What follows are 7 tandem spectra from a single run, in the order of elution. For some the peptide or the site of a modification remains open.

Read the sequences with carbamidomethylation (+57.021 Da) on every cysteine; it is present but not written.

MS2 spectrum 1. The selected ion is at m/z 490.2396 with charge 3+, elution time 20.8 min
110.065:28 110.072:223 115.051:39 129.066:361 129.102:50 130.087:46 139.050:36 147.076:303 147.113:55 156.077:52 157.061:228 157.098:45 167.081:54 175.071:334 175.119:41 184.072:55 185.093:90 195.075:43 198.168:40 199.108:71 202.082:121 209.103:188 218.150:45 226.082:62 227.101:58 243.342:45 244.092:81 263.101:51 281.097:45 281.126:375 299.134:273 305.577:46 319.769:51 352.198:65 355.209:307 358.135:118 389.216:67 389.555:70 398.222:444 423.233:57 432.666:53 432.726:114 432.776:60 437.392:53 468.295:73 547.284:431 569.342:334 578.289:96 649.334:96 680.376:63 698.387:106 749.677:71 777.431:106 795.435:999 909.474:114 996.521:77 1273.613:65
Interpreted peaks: y1 +K at 147.113, y2 +A at 218.150, y3 +H at 355.209, y4 +L at 468.295, y5 +T at 569.342, y6 +E at 698.387, y7 +P at 795.435, y7^2 at 398.222, y8 +N at 909.474, y9 +S at 996.521, y10^2 +P at 547.284, b2 +SS at 175.071, y1-H2O at 129.102, y1-NH3 at 130.087, y6-H2O at 680.376, y7-H2O at 777.431, y7-H2O^2 at 389.216, b2-H2O at 157.061, b3-H2O at 244.092, b4-H2O at 358.135, a2 at 147.076, internal PS-CO at 157.098, internal PS-H2O at 167.081, internal SN-H2O at 184.072, internal PS at 185.093, internal PE-CO at 199.108, internal SN at 202.082, internal HA at 209.103, internal PE at 227.101, internal SNP-H2O at 281.126, internal SNP at 299.134, internal TLH at 352.198, internal TLHA at 423.233, internal PETLH at 578.289, internal PETLHA at 649.334, immonium H at 110.072
ID: SSSNPSNPETLHAK, probability 99%

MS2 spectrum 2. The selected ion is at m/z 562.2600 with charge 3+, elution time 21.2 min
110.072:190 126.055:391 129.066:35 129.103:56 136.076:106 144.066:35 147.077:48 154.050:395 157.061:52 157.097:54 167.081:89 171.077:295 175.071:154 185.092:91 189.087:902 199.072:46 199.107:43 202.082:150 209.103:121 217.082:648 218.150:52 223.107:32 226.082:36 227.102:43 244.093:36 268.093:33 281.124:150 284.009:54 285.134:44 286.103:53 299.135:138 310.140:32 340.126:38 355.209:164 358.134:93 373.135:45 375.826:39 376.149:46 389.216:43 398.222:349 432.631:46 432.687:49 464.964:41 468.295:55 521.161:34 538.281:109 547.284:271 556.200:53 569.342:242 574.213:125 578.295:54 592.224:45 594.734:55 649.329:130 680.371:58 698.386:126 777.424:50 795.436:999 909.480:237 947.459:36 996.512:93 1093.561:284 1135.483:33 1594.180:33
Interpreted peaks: y2 +AK at 218.150, y3 +H at 355.209, y4 +L at 468.295, y5 +T at 569.342, y6 +E at 698.386, y7 +P at 795.436, y7^2 at 398.222, y8 +N at 909.480, y9 +S at 996.512, y10 +P at 1093.561, y10^2 at 547.284, b2 +SE at 217.082, b6 at 592.224, y1-H2O at 129.103, y6-H2O at 680.371, y7-H2O at 777.424, y7-H2O^2 at 389.216, y10-H2O^2 at 538.281, b2-H2O at 199.072, b3-H2O at 286.103, b4-H2O at 373.135, b6-H2O at 574.213, a2 at 189.087, internal SS-CO at 147.077, internal SS-H2O at 157.061, internal PS-CO at 157.097, internal PS-H2O at 167.081, internal SS at 175.071, internal PS at 185.092, internal PE-CO at 199.107, internal SN at 202.082, internal HA at 209.103, internal PE at 227.102, internal SNP-H2O at 281.124, internal SNP at 299.135, internal SSSN at 376.149, internal PETLH at 578.295, internal PETLHA at 649.329, immonium H at 110.072
ID: SESSSNPSNPETLHAK, probability 90%

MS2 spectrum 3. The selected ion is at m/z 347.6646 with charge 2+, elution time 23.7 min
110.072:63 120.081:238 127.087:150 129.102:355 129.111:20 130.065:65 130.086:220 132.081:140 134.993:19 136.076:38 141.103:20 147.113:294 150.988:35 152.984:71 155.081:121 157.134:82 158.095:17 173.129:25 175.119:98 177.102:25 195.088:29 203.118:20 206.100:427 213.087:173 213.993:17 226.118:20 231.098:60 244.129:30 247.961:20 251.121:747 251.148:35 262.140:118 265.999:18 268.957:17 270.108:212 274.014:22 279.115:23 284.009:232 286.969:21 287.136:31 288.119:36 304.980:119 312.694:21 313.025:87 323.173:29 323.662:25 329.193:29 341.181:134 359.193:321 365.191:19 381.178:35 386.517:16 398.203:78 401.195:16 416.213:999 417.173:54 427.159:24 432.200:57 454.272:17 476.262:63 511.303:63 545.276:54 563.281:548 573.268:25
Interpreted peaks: y1 +K at 147.113, y2 +D at 262.140, y3 +P at 359.193, y4 +G at 416.213, y5 +F at 563.281, b2 +MF at 279.115, y1-H2O at 129.102, y1-NH3 at 130.086, y2-H2O at 244.129, y3-H2O at 341.181, y4-H2O at 398.203, y5-H2O at 545.276, a2 at 251.121, internal GP-CO at 127.087, internal GP at 155.081, internal PD at 213.087, internal GPD at 270.108, internal FGPD at 417.173, immonium F at 120.081
ID: MFGPDK, probability 99%

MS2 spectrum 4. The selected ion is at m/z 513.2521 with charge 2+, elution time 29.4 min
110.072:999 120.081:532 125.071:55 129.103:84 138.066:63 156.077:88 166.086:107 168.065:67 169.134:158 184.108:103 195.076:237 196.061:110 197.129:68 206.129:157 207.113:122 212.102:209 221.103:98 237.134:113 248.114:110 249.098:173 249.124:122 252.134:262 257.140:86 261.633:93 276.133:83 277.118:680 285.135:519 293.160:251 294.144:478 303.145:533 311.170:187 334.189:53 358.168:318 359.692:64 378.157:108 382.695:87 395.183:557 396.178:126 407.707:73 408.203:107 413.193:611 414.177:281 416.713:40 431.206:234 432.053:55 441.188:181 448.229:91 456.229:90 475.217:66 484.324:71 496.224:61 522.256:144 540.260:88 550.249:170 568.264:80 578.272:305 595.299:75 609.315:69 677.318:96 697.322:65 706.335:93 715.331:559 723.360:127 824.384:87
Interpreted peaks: y1 +F at 166.086, y2 +H at 303.145, y3 +Q at 431.206, y4 +F at 578.272, y5 +H at 715.331, y5^2 at 358.168, y6^2 +V at 407.707, y7^2 +P at 456.229, b2 +NP at 212.102, b3 +V at 311.170, b4 +H at 448.229, b5 +F at 595.299, b6 +Q at 723.360, y2-H2O at 285.135, y3-H2O at 413.193, y3-NH3 at 414.177, b2-NH3 at 195.076, b3-H2O at 293.160, b3-NH3 at 294.144, b6-NH3 at 706.335, a2 at 184.108, internal PV-CO at 169.134, internal PV at 197.129, internal VH at 237.134, internal FQ at 276.133, internal PVH at 334.189, internal HFQH at 550.249, internal PVHFQ at 609.315, immonium H at 110.072, immonium F at 120.081
ID: NPVHFQHF, probability 99%

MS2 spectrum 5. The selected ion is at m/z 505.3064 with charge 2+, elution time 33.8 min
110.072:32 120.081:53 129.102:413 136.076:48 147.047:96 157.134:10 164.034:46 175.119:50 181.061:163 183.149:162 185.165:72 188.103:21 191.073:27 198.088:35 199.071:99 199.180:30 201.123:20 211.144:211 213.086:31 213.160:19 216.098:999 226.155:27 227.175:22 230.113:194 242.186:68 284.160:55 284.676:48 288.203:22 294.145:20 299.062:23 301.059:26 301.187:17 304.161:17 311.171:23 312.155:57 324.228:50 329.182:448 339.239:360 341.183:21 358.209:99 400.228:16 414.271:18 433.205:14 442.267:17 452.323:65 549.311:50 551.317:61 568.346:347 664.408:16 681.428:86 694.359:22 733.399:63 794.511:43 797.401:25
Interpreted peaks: y2 +PN at 230.113, y3 +K at 358.209, y5 +PL at 568.346, y5^2 at 284.676, y6 +L at 681.428, y7 +L at 794.511, b2 +SQ at 216.098, b3 +L at 329.182, b4 +L at 442.267, y2-NH3 at 213.086, y3-NH3 at 341.183, y5-NH3 at 551.317, y6-NH3 at 664.408, b2-H2O at 198.088, b2-NH3 at 199.071, b3-H2O at 311.171, b3-NH3 at 312.155, a2 at 188.103, a3 at 301.187, a4 at 414.271, internal LP-CO at 183.149, internal LL-CO at 199.180, internal LP at 211.144, internal KP at 226.155, internal LL at 227.175, internal LK at 242.186, internal LLP at 324.228, internal PLK at 339.239, internal LPLK at 452.323
ID: SQLLPLKPN, probability 99%

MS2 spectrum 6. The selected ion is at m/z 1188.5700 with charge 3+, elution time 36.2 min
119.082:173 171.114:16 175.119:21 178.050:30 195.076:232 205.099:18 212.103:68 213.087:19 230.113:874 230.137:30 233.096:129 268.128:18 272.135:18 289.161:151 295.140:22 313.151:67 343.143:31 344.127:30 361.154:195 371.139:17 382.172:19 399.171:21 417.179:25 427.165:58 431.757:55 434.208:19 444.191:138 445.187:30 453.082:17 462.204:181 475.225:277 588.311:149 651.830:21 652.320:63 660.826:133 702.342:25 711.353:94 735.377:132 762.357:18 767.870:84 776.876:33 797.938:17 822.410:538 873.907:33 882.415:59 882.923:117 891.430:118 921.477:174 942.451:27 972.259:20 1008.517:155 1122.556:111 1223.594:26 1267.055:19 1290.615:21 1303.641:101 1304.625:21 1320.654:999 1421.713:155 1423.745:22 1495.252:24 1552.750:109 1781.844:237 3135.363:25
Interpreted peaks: y1 +R at 175.119, y2 +N at 289.161, y4 +GE at 475.225, y5 +L at 588.311, y6 +F at 735.377, y7 +S at 822.410, y8 +V at 921.477, y9 +S at 1008.517, y10 +N at 1122.556, y11 +T at 1223.594, y12 +P at 1320.654, y12^2 at 660.826, y13 +T at 1421.713, y13^2 at 711.353, y14 +M at 1552.750, y14^2 at 776.876, y16 +TQ at 1781.844, y16^2 at 891.430, b18^2 at 942.451, y2-NH3 at 272.135, y12-NH3 at 1303.641, y12-H2O^2 at 651.830, y12-NH3^2 at 652.320, y13-H2O^2 at 702.342, y14-H2O^2 at 767.870, y16-H2O^2 at 882.415, y24-NH3^2 at 1290.615, b17-H2O^2 at 882.923, a3 at 382.172, internal LG at 171.114, internal MT-CO at 205.099, internal TQ-H2O at 212.103, internal TQ at 230.113, internal MT at 233.096, internal PTN-H2O at 295.140, internal PTN at 313.151, internal TQM-H2O at 343.143, internal TQM at 361.154, internal TQMT at 462.204
ID: [+42.0106]-HETTGASQLEGSTEIAKTQMTPTNSVSFLGENR, probability 80%; or HETTGASQLEGSTEIAK[+42.0106]TQMTPTNSVSFLGENR, probability 10%
Too few site-determining ions to place the modification firmly.

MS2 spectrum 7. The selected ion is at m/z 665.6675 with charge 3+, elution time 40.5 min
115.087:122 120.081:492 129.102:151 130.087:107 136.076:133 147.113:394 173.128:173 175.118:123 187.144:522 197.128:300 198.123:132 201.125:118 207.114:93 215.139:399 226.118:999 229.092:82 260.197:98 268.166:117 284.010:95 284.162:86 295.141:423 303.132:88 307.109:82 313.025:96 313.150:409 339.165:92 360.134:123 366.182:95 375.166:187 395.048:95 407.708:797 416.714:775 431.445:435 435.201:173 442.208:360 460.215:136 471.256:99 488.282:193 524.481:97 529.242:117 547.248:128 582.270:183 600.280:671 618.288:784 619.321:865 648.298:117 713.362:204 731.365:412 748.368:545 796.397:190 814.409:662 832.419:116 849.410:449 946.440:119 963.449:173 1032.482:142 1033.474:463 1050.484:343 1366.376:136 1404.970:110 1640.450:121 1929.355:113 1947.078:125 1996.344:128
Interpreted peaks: y1 +K at 147.113, y2 +I at 260.197, y4 +NN at 488.282, y5 +M at 619.321, y6 +E at 748.368, y7 +T at 849.410, y8 +N at 963.449, y9 +S at 1050.484, b2 +PQ at 226.118, b3 +S at 313.150, b4 +F at 460.215, b5 +S at 547.248, b6 +A at 618.288, b7 +I at 731.365, b8 +T at 832.419, y1-H2O at 129.102, y1-NH3 at 130.087, y4-NH3 at 471.256, y8-NH3 at 946.440, y9-H2O at 1032.482, y9-NH3 at 1033.474, b3-H2O at 295.141, b4-H2O at 442.208, b5-H2O at 529.242, b6-H2O at 600.280, b7-H2O at 713.362, b8-H2O at 814.409, a2 at 198.123, internal LS-CO at 173.128, internal IT-CO at 187.144, internal IT-H2O at 197.128, internal LS at 201.125, internal IT at 215.139, internal NN at 229.092, internal SNT at 303.132, internal MNN at 360.134, immonium F at 120.081
ID: PQSFSAITLSNTEMNNIK, probability 99%

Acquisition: Sample species: Homo sapiens. The fragments were produced by HCD.